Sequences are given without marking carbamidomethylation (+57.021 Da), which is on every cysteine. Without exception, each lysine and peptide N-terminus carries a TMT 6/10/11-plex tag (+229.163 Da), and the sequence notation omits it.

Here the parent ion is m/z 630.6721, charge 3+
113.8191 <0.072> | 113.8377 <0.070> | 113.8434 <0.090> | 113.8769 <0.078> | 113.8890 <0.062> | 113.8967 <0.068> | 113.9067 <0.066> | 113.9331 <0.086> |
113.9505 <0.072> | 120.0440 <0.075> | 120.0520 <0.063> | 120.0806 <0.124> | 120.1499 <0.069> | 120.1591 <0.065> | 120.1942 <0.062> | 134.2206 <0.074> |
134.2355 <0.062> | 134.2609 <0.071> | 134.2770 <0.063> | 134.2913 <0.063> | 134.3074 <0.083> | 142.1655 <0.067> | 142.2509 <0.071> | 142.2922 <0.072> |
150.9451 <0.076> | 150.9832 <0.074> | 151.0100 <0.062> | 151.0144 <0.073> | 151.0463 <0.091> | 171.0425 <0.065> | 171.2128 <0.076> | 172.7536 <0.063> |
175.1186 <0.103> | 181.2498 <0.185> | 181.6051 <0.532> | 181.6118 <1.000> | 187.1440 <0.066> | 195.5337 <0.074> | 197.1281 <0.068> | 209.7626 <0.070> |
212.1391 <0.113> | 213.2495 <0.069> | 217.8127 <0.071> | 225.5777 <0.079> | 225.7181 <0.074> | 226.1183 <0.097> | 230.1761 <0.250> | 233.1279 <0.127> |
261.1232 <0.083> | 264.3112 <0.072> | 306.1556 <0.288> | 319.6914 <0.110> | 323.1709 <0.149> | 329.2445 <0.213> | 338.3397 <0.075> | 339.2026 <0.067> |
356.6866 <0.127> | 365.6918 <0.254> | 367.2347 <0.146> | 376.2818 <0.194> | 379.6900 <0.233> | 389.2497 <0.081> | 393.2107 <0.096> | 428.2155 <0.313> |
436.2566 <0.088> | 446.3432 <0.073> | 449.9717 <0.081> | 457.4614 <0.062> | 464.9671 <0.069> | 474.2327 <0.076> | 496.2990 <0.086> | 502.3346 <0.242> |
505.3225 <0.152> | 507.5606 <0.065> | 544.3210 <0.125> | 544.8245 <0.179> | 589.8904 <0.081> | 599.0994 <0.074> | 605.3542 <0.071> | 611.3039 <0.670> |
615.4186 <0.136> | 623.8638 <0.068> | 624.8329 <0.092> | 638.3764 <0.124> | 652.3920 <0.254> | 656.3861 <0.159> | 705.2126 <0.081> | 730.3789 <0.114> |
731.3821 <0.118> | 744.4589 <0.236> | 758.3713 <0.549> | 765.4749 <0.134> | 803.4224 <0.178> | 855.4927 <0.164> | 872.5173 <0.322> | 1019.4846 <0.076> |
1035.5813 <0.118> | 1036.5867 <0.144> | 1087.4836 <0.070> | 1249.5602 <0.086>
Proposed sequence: HEDFPYQEILLTR - 99%
Mass error: +3.1 ppm; Share of listed intensity explained: 29%; Backbone bonds with an ion: 10 of 12; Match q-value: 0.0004; Protein: Transcriptional repressor MprA (mprA, P0ACS1); Residues: 19-31; Taxon: Escherichia coli; Residues whose order the peaks leave open: E2-D3, L11-T12
Fragment ions: 175.1186: y(1), 389.2497: y(3), 502.3346: y(4), 615.4186: y(5), 744.4589: y(6), 872.5173: y(7), 1035.5813: y(8), 367.2347: b(1), 611.3039: b(3), 306.1556: b(3)^2+, 758.3713: b(4), 379.6900: b(4)^2+, 428.2155: b(5)^2+, 855.4927: y(7)-17, 120.0806: immonium F, 1036.5867: y(8) isotope

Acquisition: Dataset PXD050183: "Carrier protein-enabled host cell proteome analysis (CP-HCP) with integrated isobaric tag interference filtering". This sample is of Escherichia coli origin. Sample conditions: strain: DH5-alpha; material: cell lysate digest; medium: LB broth. The peptides come from proteins digested with trypsin. Recorded with HCD fragmentation (instrument: Orbitrap Fusion).